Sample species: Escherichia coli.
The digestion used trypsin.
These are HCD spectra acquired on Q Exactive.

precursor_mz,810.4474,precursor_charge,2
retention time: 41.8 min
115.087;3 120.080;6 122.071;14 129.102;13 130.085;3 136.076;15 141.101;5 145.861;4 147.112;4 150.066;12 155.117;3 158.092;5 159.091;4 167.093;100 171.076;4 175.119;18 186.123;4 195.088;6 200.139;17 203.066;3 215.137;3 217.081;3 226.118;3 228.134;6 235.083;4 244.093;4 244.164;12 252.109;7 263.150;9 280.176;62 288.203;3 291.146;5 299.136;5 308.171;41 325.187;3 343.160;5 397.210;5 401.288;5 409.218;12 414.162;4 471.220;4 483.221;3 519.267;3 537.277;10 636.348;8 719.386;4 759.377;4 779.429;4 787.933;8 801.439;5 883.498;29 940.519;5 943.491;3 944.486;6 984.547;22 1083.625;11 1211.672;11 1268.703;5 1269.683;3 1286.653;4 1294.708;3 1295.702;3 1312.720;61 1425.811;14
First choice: H(cam)LTQVTPAGQEIIR 75%; alternatively (cam)-HLTQVTPAGQEIIR 10%
These differ only in where the modification sits.
From protein: HTH-type transcriptional regulator CysB (cysB, P0A9F5); Protein positions: 55-68; Observed mass: 1618.880 Da
Assigned peaks for the first candidate: 158.092 y1-NH3, 167.093 a1, 175.119 y1, 200.139 int. QV-CO, 215.137 int. LT, 226.118 int. PAG, 228.134 int. QV, 280.176 a2, 288.203 y2, 308.171 b2, 401.288 y3, 409.218 b3, 483.221 int. PAGQE, 519.267 b4-H2O, 537.277 b4, 636.348 b5, 719.386 b6-H2O, 801.439 parent-H2O(2+), 883.498 y8, 944.486 b9-H2O, 984.547 y9, 1083.625 y10, 1211.672 y11, 1294.708 y12-H2O, 1295.702 y12-NH3, 1312.720 y12, 1425.811 y13